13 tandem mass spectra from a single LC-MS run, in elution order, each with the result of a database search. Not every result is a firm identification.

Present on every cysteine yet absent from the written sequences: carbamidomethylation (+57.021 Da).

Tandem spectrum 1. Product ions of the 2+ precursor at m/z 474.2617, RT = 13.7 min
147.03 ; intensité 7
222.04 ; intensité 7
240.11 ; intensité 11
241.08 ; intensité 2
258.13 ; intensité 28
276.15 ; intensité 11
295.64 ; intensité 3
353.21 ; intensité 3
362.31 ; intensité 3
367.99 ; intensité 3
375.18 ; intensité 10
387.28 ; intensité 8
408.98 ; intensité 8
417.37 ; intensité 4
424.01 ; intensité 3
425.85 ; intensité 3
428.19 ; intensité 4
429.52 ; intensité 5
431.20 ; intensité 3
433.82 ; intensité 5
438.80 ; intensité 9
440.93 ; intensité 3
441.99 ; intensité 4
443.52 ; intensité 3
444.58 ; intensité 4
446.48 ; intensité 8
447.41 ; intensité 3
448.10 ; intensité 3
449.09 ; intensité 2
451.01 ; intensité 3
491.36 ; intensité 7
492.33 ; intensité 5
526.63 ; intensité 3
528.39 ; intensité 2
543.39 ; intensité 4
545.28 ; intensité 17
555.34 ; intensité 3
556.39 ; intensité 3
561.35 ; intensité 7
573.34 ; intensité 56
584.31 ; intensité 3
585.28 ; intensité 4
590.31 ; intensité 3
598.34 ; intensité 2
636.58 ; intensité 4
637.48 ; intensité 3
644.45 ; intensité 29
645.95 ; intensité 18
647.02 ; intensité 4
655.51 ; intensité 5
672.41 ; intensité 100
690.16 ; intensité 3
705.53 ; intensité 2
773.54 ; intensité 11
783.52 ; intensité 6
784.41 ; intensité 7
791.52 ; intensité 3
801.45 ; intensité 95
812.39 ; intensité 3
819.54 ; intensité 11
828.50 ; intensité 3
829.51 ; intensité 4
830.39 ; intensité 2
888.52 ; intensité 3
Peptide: RTESVVEK [99%]
PTMs: none | Molecular formula: C39H70N12O15 | Calculated mass: 946.5084 Da | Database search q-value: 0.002 | Neutral mass: 946.509 Da
Fragment assignments:
ion	m/z
b6	672.41
b7	801.45
b5	573.34
a6	644.45
b2	258.13
a5	545.28
b2-18	240.11
y2	276.15
y3	375.18
b3	387.28
y5	561.35
b7-17	784.41
b7-18	783.52
y5-18	543.39
y7	791.52
b5-17	556.39
b5-18	555.34

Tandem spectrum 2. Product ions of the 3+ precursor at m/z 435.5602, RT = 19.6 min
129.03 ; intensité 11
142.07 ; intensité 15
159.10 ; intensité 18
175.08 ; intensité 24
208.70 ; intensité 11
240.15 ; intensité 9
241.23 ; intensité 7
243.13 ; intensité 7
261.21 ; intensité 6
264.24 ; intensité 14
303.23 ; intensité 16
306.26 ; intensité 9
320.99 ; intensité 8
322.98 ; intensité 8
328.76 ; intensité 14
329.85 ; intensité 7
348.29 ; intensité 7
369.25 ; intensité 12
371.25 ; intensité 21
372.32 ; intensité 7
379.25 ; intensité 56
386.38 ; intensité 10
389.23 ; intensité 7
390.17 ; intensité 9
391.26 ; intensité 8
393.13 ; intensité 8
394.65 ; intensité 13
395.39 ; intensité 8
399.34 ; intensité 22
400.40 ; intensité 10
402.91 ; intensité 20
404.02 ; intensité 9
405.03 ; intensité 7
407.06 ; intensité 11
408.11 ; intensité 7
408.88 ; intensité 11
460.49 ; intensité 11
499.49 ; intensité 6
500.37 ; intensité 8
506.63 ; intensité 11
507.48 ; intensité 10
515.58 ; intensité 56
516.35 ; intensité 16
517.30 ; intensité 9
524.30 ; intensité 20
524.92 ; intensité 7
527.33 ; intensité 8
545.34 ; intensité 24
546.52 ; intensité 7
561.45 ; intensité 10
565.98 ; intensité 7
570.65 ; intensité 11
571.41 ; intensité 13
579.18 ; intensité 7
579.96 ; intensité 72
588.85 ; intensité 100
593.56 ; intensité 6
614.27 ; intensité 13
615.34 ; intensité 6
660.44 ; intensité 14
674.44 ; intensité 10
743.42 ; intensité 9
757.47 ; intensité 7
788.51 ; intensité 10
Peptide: KEQMNEELKR [99%]
PTMs: none | Molecular formula: C53H93N17O19S | Calculated mass: 1303.6554 Da | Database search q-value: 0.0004 | Neutral mass: 1303.659 Da
Fragment assignments:
ion	m/z
y9^2	588.85
y9-18^2	579.96
y4	545.34
y1	175.08
y3-17	399.34
y8^2	524.30
y2	303.23
y6^2	394.65
b3-17	369.25
y3^2	208.70
y7^2	460.49
y6	788.51
y5	674.44
b2-18	240.15
y4-18	527.33
y4 13C	546.52
b9^2	565.98

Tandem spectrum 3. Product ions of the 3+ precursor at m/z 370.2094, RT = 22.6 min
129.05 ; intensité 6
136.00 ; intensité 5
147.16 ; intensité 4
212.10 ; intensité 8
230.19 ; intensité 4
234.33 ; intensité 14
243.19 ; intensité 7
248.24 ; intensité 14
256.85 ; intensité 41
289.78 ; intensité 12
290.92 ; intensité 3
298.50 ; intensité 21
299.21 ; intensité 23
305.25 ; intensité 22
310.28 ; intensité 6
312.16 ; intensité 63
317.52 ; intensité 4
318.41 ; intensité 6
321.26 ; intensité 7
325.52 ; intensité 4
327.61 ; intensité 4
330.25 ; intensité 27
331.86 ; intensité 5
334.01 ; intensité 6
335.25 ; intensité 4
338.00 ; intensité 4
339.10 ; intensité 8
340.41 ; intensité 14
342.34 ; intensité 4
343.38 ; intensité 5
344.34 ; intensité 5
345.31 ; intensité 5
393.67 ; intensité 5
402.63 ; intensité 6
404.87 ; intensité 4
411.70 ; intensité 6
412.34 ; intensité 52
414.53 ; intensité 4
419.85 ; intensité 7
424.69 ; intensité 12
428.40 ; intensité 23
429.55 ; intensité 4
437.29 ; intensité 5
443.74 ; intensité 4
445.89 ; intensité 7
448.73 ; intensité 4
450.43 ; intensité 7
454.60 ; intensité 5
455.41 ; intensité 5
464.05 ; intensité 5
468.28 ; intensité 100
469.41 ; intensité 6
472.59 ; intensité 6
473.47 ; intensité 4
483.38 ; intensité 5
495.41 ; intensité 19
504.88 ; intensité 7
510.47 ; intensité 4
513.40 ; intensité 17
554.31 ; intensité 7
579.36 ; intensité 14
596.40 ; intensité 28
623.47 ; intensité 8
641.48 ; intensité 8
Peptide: RAALTQYSAK [99%]
PTMs: none | Molecular formula: C48H81N15O15 | Calculated mass: 1107.6037 Da | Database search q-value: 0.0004 | Neutral mass: 1107.606 Da
Fragment assignments:
ion	m/z
y4	468.28
b6-18^2	312.16
b4	412.34
y5	596.40
b3	299.21
y3	305.25
b5-18	495.41
b5	513.40
y5-17	579.36
y6-18^2	340.41
b5-18^2	248.24
y5-18^2	289.78
b6	641.48
y4 13C	469.41
y1	147.16

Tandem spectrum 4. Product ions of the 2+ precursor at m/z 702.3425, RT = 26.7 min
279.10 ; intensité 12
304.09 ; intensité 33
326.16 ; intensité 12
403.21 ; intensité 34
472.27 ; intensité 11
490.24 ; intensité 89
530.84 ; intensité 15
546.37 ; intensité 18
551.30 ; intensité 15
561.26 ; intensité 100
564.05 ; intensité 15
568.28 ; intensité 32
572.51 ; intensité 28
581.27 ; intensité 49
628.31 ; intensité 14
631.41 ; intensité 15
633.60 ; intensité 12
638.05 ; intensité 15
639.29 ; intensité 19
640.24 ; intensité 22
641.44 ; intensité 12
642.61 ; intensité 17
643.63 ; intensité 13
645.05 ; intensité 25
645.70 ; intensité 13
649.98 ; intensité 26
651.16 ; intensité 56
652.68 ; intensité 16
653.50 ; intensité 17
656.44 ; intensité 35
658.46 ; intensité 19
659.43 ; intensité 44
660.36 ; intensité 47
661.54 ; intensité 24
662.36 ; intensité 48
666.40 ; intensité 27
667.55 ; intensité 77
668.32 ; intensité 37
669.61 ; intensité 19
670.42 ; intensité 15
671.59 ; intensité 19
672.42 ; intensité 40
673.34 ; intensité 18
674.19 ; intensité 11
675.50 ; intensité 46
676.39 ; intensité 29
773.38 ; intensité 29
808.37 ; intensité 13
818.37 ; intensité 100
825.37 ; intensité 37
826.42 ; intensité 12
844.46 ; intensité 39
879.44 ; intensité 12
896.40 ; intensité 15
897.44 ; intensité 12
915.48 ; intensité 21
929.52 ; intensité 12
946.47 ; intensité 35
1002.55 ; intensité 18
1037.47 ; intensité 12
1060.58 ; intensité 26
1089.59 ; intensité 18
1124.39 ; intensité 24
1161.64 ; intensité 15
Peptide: GQESSAALNGEVNK [90%]; or ELTNQQEASVER [5%]
More than one sequence is compatible with the scan.
PTMs: none | Molecular formula: C56H94N18O24 | Calculated mass: 1402.6688 Da | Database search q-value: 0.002 | Neutral mass: 1402.670 Da
Fragment assignments, taking the likeliest candidate:
ion	m/z
y6	660.36
y8	844.46
y7	773.38
y6 13C	661.54
y9 or b10	915.48
y10	1002.55
y11	1089.59
y5	546.37
b7	631.41
b5-17 or y4-17	472.27

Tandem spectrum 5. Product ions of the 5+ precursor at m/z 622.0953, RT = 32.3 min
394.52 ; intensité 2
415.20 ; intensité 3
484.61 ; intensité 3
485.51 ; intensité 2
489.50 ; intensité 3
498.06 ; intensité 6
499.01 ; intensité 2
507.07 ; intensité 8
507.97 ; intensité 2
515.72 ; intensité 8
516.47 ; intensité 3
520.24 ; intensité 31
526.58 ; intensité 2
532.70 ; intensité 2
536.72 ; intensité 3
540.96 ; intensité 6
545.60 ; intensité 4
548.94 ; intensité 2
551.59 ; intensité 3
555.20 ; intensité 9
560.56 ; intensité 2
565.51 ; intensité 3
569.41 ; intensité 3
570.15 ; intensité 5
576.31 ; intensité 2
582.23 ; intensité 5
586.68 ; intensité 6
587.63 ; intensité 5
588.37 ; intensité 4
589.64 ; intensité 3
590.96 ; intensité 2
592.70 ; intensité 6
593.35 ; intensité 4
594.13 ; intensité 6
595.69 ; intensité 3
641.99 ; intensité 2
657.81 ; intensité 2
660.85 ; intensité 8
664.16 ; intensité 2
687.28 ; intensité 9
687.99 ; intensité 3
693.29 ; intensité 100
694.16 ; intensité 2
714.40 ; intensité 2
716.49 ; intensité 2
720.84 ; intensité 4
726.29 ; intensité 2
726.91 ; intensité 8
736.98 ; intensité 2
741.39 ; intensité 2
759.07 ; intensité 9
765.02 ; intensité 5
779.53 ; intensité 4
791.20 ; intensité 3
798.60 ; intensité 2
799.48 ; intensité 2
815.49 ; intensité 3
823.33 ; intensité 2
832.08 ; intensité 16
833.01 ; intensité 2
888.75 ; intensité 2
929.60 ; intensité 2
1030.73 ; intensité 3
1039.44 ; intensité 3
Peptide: KKENSEVNTPGFLPNHDHSEQYEHNR [90%]
PTMs: none | Molecular formula: C132H196N42O46 | Calculated mass: 3105.4289 Da | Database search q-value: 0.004 | Species: Mus musculus | Neutral mass: 3105.440 Da
Fragment assignments:
ion	m/z
y17^3	693.29
y13^2	832.08
y19-18^3 or y19-17^3	759.07
y4	555.20
b9-18^2	507.07
b7	815.49
b6	716.49

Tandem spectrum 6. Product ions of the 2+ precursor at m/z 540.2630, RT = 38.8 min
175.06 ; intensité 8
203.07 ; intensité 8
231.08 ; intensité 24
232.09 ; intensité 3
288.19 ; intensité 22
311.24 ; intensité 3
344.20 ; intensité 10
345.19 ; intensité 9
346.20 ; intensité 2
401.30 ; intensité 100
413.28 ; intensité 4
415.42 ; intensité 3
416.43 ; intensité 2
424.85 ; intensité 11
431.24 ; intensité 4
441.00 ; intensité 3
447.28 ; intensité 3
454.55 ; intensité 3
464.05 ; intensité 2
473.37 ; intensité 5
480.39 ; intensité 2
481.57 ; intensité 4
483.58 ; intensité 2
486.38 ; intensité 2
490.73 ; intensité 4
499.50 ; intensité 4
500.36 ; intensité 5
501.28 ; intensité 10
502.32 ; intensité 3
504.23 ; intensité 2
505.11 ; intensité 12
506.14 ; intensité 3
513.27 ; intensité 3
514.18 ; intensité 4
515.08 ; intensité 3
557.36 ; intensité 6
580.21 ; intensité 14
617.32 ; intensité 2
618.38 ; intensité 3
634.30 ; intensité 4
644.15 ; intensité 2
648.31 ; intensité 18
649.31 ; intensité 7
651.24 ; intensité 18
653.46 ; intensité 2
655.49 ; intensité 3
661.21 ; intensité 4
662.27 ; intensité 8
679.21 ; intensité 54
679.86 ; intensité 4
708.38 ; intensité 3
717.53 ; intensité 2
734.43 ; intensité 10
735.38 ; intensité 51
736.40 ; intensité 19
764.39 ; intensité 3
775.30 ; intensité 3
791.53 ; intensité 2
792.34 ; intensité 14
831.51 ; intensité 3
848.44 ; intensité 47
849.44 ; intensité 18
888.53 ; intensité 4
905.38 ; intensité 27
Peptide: ETLSSGCGLR [99%]
PTMs: only the fixed ones | Molecular formula: C42H74N14O17S | Calculated mass: 1078.5077 Da | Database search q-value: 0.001 | Species: Rattus norvegicus | Neutral mass: 1078.511 Da
Fragment assignments:
ion	m/z
b7	735.38
b9	905.38
b2	231.08
y2	288.19
y8	849.44
b8	792.34
y4	505.11
b3	344.20
y3	345.19
a2	203.07
y1	175.06
b4	431.24
b4-18	413.28
y4 13C	506.14

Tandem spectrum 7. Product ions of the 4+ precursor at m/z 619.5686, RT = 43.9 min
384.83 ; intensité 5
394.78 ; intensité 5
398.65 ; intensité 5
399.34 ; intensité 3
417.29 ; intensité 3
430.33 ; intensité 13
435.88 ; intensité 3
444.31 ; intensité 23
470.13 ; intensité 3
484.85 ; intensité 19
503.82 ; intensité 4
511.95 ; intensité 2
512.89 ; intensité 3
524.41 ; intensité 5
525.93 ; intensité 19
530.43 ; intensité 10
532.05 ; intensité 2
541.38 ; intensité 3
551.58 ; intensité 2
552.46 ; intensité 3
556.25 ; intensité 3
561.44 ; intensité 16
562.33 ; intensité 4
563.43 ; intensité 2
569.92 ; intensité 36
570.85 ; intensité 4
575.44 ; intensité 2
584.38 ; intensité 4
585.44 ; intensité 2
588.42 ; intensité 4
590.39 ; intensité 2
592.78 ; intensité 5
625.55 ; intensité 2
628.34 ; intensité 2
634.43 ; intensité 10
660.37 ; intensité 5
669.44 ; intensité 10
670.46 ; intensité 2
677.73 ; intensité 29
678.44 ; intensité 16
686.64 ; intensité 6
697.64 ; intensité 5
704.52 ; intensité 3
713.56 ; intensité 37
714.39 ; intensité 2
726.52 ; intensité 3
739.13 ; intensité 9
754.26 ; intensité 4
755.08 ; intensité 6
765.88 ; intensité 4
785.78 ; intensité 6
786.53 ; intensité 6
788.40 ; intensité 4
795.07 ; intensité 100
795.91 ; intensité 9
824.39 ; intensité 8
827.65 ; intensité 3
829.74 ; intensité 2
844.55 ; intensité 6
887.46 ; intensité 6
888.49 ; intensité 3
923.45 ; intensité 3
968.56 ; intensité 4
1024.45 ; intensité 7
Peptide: FLRPNCVYASEGLPGKGPGAQEK [99%]
PTMs: only the fixed ones | Molecular formula: C109H171N31O33S | Calculated mass: 2474.2376 Da | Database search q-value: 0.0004 | Species: Mus musculus | Neutral mass: 2474.245 Da
Fragment assignments:
ion	m/z
y16^2	795.07
y15^2	713.56
y12^2	569.92
y14^2	677.73
b7^2	444.31
b8^2	525.93
y10^2	484.85
b9^2 or y12-17^2	561.44
y13^2	634.43
y16^3	530.43
y21^3	739.13
b7	887.46
b6	788.40
y10	968.56
b3	417.29
b7 13C	888.49
b5	628.34

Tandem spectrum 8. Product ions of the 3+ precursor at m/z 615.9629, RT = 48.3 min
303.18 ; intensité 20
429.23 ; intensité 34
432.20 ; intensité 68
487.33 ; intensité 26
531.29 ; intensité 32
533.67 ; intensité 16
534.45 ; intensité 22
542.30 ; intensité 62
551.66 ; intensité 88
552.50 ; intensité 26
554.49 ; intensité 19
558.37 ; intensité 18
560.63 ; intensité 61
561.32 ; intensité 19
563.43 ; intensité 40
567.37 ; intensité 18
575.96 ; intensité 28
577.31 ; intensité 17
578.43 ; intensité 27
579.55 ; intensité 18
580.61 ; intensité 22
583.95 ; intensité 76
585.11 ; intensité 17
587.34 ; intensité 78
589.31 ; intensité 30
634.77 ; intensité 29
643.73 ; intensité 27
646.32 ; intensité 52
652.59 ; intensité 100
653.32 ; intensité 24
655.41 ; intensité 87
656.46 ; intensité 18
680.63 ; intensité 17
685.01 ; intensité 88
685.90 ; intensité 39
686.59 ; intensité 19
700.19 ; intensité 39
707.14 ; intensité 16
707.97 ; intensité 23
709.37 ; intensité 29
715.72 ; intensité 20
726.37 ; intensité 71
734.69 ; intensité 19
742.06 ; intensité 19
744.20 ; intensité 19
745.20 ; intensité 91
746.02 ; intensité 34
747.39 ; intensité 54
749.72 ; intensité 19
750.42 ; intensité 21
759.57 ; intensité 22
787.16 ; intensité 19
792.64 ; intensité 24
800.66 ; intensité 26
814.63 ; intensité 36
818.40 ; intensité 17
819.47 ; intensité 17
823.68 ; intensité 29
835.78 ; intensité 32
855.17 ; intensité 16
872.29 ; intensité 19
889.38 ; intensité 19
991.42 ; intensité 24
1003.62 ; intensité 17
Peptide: AEEVILAEDETDVEQR [99%]
PTMs: none | Molecular formula: C76H124N20O33 | Calculated mass: 1844.8640 Da | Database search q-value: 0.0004 | Neutral mass: 1844.867 Da
Fragment assignments:
ion	m/z
b6	655.41
b7	726.37
y3	432.20
b5	542.30
y9^2	560.63
y6	747.39
y5	646.32
b4	429.23
y4	531.29
y14^2	823.68
y12^2	709.37
y8	991.42
b13^2	707.97
y2	303.18
b6 13C	656.46

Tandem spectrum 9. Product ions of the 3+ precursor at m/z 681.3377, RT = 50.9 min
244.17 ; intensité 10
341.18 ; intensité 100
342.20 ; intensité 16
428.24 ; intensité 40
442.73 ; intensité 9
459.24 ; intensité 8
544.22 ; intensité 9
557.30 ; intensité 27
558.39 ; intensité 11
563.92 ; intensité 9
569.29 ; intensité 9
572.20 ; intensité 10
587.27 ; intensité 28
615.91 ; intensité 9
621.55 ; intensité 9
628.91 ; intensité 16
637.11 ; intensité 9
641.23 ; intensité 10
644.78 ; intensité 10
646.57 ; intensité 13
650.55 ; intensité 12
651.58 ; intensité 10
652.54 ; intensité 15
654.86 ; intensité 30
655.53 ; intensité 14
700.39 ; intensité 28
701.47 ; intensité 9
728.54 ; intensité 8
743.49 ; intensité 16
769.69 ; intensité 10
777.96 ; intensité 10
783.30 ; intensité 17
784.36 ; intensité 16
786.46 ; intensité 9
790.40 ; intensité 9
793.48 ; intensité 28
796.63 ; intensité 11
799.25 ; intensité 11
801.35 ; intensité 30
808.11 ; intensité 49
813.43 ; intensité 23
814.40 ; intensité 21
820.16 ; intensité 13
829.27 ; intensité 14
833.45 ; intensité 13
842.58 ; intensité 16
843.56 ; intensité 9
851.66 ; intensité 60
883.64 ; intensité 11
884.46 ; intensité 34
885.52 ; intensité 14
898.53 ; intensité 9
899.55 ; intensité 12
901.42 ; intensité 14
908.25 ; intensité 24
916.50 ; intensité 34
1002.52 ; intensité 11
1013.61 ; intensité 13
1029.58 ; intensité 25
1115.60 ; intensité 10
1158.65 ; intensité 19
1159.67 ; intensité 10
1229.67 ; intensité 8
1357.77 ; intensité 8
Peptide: LNETELTDLEAQQESPPK [99%]
PTMs: none | Molecular formula: C86H140N22O35 | Calculated mass: 2040.9851 Da | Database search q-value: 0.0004 | Neutral mass: 2040.991 Da
Fragment assignments:
ion	m/z
y3	341.18
b15^2	851.66
b14^2	808.11
y4	428.24
b8	916.50
y8	884.46
b7	801.35
b6	700.39
b5	587.27
y5	557.30
b9	1029.58
y16^2	908.25
y7	813.43
b10	1158.65
b13^2	743.49
b15-18^2	842.58
y8 13C	885.52
y9	1013.61
y5 13C	558.39
y2	244.17
b10 13C	1159.67
y11^2	621.55
b5-18	569.29
b6 13C	701.47
y10^2	563.92
y8^2	442.73
b12	1357.77
y13^2	728.54
b11	1229.67

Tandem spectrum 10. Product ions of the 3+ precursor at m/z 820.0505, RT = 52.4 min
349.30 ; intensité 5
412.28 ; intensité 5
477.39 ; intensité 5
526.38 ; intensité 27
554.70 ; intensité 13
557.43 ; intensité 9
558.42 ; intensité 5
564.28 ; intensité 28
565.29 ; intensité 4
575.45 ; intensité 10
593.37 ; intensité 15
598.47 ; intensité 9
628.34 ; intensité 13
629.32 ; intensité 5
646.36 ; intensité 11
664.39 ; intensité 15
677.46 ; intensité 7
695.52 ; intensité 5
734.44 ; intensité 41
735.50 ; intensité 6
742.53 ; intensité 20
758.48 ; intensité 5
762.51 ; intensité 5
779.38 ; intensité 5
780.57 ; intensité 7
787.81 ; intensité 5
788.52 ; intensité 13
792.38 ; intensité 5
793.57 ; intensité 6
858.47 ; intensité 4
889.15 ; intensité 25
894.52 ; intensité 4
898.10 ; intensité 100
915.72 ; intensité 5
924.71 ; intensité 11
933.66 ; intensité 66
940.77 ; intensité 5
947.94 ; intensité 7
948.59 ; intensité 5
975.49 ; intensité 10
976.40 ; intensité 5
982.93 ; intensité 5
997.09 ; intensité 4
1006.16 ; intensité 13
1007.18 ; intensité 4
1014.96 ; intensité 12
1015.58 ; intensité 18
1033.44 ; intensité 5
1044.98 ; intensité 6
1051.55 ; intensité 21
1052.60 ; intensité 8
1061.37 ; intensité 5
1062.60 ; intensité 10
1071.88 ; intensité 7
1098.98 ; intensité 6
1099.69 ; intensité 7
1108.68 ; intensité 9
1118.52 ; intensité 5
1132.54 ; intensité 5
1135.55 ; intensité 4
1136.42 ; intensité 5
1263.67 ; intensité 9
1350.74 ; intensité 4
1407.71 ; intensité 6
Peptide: STGALYAPDVCGASGPGYGISQSSR [99%]
PTMs: only the fixed ones | Molecular formula: C103H160N30O38S | Calculated mass: 2457.1231 Da | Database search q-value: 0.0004 | Species: Mus musculus | Neutral mass: 2457.130 Da
Fragment assignments:
ion	m/z
y18^2	898.10
y19^2	933.66
y7	734.44
y5	564.28
y10^2	526.38
y18-18^2	889.15
y10	1051.55
y15^2	742.53
b7	664.39
b6	593.37
y20-18^2	1006.16
y20^2	1014.96
b7-18	646.36
y19-18^2	924.71
b10	975.49
y21-18^2	1062.60
y11	1108.68
b13	1263.67
y12^2	598.47
y10 13C	1052.60
b20^2	947.94
y6	677.46
y7 13C	735.50
b15	1407.71
y3	349.30
y4	477.39
b5-18	412.28
b10 13C	976.40
b9-18	858.47
b14	1350.74
y5 13C	565.29

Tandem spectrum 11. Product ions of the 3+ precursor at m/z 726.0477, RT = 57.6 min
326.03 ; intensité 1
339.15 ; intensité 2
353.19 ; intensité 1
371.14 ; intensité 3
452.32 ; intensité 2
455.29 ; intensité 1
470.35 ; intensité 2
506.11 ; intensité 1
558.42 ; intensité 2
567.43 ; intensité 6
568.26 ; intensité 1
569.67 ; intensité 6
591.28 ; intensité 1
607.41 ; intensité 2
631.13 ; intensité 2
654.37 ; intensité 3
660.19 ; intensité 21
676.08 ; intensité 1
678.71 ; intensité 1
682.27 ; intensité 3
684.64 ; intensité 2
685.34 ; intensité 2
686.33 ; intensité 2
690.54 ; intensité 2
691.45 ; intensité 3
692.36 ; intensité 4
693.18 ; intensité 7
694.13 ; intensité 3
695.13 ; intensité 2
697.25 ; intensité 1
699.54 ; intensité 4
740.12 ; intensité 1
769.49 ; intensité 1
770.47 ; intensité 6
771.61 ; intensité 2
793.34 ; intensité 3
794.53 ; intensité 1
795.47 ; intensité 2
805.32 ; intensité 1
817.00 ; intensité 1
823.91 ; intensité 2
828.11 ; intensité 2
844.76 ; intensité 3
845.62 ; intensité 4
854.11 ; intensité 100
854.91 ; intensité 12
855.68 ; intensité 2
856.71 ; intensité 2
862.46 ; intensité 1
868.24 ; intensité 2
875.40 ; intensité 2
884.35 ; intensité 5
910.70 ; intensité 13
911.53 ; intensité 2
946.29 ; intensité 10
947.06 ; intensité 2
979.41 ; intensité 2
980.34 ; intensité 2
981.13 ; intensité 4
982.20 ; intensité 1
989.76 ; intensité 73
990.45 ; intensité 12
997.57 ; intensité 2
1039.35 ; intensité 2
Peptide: unknown
Neutral mass: 2175.121 Da

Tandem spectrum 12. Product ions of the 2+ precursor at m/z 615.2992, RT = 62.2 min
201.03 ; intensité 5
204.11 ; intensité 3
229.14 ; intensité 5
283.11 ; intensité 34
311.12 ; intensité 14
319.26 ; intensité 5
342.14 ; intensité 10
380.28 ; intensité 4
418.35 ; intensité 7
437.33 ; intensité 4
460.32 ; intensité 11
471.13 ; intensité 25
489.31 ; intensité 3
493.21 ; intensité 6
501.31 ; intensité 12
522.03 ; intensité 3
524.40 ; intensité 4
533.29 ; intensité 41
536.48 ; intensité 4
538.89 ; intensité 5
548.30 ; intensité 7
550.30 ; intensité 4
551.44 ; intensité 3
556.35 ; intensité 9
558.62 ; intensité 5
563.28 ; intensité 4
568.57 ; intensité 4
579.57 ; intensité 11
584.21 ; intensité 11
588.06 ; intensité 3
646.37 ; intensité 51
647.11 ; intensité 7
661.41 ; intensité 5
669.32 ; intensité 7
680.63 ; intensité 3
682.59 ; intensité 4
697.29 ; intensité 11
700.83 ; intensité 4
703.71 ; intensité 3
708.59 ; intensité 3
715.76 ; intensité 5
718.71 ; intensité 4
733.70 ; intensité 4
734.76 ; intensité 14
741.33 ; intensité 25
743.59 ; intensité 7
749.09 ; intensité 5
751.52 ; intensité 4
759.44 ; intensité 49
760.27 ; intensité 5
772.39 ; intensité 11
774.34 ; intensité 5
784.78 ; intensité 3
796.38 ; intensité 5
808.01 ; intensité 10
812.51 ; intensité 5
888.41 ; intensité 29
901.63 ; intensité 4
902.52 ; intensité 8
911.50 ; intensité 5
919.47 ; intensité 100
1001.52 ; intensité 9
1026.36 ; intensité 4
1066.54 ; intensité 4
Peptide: DLLFGQMYDK [90%]
PTMs: none | Molecular formula: C56H84N12O17S | Calculated mass: 1228.5798 Da | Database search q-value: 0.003 | Species: Mus musculus | Neutral mass: 1228.584 Da
Fragment assignments:
ion	m/z
a6	646.37
y7	888.41
b4-18	471.13
y6	741.33
y8^2	501.31
b3	342.14
y4	556.35
y8	1001.52
b2	229.14
b9-17	1066.54
b4	489.31

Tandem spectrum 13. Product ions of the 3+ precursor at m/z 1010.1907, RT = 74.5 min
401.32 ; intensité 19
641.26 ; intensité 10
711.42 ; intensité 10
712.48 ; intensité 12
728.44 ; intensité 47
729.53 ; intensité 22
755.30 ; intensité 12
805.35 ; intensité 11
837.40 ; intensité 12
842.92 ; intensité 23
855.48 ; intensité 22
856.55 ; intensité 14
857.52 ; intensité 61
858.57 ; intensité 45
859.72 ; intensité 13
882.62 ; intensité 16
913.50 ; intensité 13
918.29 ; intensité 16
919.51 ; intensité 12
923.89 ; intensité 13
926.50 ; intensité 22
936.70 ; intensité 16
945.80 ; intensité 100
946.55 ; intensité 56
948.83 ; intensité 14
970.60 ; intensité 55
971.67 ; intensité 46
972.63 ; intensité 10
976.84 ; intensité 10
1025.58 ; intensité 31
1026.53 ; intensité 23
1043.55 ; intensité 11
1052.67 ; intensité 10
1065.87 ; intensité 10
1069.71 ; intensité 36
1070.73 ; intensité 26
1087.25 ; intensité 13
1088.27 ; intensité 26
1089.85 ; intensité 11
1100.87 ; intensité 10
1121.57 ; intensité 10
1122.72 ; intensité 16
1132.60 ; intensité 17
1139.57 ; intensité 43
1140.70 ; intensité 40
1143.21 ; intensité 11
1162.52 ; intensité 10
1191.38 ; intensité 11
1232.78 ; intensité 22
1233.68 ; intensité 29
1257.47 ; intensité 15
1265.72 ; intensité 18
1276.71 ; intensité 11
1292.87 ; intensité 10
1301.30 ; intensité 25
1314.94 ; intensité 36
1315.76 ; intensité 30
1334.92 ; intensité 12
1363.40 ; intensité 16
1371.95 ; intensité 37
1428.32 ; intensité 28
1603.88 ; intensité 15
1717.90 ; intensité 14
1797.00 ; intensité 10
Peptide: LEWPTDLAVNPMDNSLYVLENNVILR [90%]
PTMs: none | Molecular formula: C136H214N34O42S | Calculated mass: 3027.5376 Da | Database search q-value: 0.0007 | Neutral mass: 3027.550 Da
Fragment assignments:
ion	m/z
y16^2	945.80
y7	857.52
y8	970.60
y6	728.44
b10	1139.57
b23^2	1314.94
y9	1069.71
b9	1025.58
y9 13C	1070.73
b9 13C	1026.53
y10	1232.78
b7	855.48
y6 13C	729.53
b8	926.50
y3	401.32
y16-18^2	936.70
b7 13C	856.55
b7-18	837.40
b10-18	1121.57
y6-17	711.42
b16	1797.00

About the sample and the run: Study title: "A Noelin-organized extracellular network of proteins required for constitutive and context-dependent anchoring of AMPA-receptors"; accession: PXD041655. The study's record names Mus musculus and Rattus norvegicus. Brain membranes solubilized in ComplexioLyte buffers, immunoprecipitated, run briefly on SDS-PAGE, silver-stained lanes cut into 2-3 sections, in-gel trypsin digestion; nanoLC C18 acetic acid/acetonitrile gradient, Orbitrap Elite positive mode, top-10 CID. Conditions of this sample: method: Orbitrap Elite, nanoLC-MS/MS, CID top-10, positive; genotype: Noelin-1 knockout; treatment: affinity purification with anti-Noelin-1 antibody (commercial). The peptides result from digestion with trypsin. Frag. method: CID. MS2 resolution: low (0.5 m/z tolerance).